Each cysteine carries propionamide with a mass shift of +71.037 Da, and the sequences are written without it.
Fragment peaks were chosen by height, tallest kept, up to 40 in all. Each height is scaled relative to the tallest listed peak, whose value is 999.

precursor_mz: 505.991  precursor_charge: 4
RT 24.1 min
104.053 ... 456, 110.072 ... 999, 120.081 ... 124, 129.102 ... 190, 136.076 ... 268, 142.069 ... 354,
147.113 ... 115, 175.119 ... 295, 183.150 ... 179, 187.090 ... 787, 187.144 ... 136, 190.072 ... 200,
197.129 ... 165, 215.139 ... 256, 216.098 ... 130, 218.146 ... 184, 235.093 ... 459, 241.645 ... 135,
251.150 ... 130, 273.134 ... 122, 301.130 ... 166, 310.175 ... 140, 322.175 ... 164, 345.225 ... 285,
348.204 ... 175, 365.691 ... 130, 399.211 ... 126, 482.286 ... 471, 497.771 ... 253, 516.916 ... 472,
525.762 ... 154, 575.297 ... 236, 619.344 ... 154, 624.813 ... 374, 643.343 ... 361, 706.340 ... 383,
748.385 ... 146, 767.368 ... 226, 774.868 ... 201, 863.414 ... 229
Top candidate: MMPLHYGSQIDEHHAVR - possible, 50%; MMPLHYGSQLDEHHAVR - possible, 50%
Neutral mass: 2019.935 Da
Peak identities (first sequence):
104.053 ... 456 = M immonium, 110.072 ... 999 = H immonium, 120.081 ... 124 = n/a, 129.102 ... 190 = n/a, 136.076 ... 268 = Y immonium, 142.069 ... 354 = n/a,
147.113 ... 115 = n/a, 175.119 ... 295 = y1, 183.150 ... 179 = n/a, 187.090 ... 787 = n/a, 187.144 ... 136 = n/a, 190.072 ... 200 = n/a,
197.129 ... 165 = n/a, 215.139 ... 256 = n/a, 216.098 ... 130 = int(SQ), 218.146 ... 184 = n/a, 235.093 ... 459 = a2, 241.645 ... 135 = y4²⁺,
251.150 ... 130 = int(LH), 273.134 ... 122 = int(HY-CO), 301.130 ... 166 = int(HY), 310.175 ... 140 = y5²⁺, 322.175 ... 164 = n/a, 345.225 ... 285 = y3,
348.204 ... 175 = int(PLH), 365.691 ... 130 = y6-H2O²⁺, 399.211 ... 126 = n/a, 482.286 ... 471 = y4, 497.771 ... 253 = n/a, 516.916 ... 472 = y13³⁺,
525.762 ... 154 = n/a, 575.297 ... 236 = n/a, 619.344 ... 154 = y5, 624.813 ... 374 = y11²⁺, 643.343 ... 361 = n/a, 706.340 ... 383 = y12²⁺,
748.385 ... 146 = y6, 767.368 ... 226 = n/a, 774.868 ... 201 = y13²⁺, 863.414 ... 229 = y7

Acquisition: The proteins had been digested by trypsin. Source instrument: Q Exactive.